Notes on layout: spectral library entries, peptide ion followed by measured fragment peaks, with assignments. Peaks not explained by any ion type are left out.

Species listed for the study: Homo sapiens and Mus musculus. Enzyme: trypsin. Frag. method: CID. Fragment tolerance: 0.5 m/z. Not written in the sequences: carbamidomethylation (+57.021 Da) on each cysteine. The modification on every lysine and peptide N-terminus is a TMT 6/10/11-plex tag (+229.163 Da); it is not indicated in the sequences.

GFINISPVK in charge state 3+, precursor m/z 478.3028
286.76 = 66.5 y3(2+), 330.30 = 21.0 y4(2+), 376.18 = 9.6 y1, 387.76 = 33.3 b5(2+), 431.26 = 100.0 b6(2+),
470.78 = 3.3 b7-18(2+), 472.37 = 12.5 precursor-18(3+), 475.24 = 1.1 y2, 572.32 = 84.5 y3, 573.40 = 11.5 y3 isotope,
659.36 = 10.2 y4, 660.27 = 2.2 y4 isotope, 661.45 = 15.8 b4, 861.45 = 28.9 b6, 862.54 = 9.4 b6 isotope
Assignment confidence: 99%

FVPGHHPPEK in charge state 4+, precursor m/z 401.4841
350.25 = 44.7 y4(2+), 376.59 = 100.0 y8(3+), 384.12 = 3.0 b5(2+), 418.74 = 5.1 y5(2+), 452.75 = 19.0 b6(2+),
476.16 = 33.3 b2, 477.24 = 7.8 b2 isotope, 487.38 = 9.9 y6(2+), 501.42 = 6.1 b7(2+), 515.84 = 21.1 y7(2+),
564.40 = 38.5 y8(2+), 630.23 = 2.1 b4, 699.34 = 6.8 y4, 700.44 = 1.4 y4 isotope, 767.31 = 3.8 b5
Assignment confidence: 99%

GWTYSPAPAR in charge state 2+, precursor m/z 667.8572
445.04 = 30.9 a2, 473.03 = 48.7 b2, 511.04 = 24.8 y5, 574.14 = 60.4 b3, 598.29 = 39.9 y6,
658.54 = 100.0 precursor-18(2+), 737.15 = 39.2 b4, 761.23 = 54.7 y7, 824.15 = 68.8 b5, 862.27 = 54.1 y8,
863.28 = 27.4 y8 isotope, 992.31 = 99.9 b7, 993.37 = 44.0 b7 isotope, 1160.37 = 35.5 b9, 1161.51 = 25.8 b9 isotope
Assignment confidence: 99%

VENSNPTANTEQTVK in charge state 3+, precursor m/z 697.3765
376.11 = 95.6 y1, 377.17 = 19.1 y1 isotope, 475.22 = 31.5 y2, 476.14 = 13.6 y2 isotope, 576.24 = 18.0 y3,
577.43 = 8.2 y3 isotope, 629.58 = 32.6 b10(2+), 691.48 = 58.3 precursor-18(3+), 704.36 = 12.4 y4, 705.41 = 7.1 y4 isotope,
773.23 = 18.1 b5, 799.51 = 23.0 b13-18(2+), 808.82 = 100.0 b13(2+), 833.38 = 6.5 y5, 848.63 = 35.9 b14-18(2+),
1042.39 = 9.1 b8, 1156.33 = 5.2 b9
Assignment confidence: 99%